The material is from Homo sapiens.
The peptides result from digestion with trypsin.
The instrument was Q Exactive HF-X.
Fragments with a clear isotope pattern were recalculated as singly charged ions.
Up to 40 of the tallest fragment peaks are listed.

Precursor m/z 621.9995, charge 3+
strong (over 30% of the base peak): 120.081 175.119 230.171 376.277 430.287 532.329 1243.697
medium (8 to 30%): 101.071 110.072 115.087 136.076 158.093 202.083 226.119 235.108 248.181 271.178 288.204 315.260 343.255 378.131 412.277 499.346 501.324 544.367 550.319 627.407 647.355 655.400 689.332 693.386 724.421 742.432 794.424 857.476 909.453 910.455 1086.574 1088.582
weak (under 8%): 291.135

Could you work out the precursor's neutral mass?
Evaluating 3 × (m/z − 1.00728) gives 1862.977 Da.

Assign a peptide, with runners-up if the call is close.
- [+229.1629]-ISPQSNVDFDLMLR (prob. 99%)

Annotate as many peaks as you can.
imm Q = 101.07 | imm F = 120.08 | y1-NH3 = 158.09 | y1 = 175.12 | internal-SN = 202.08 | internal-PQ = 226.12 | cleaved tag = 230.17 | y2-NH3 = 271.18 | y2 = 288.20 | a1 = 315.26 | b1 = 343.26 | internal-DFD = 378.13 | b2-H2O = 412.28 | b2 = 430.29 | a3 = 499.35 | y4 = 532.33 | a4 = 627.41 | y5 = 647.36 | b4 = 655.40 | b5-H2O = 724.42 | b5 = 742.43 | y6 = 794.42 | y7 = 909.45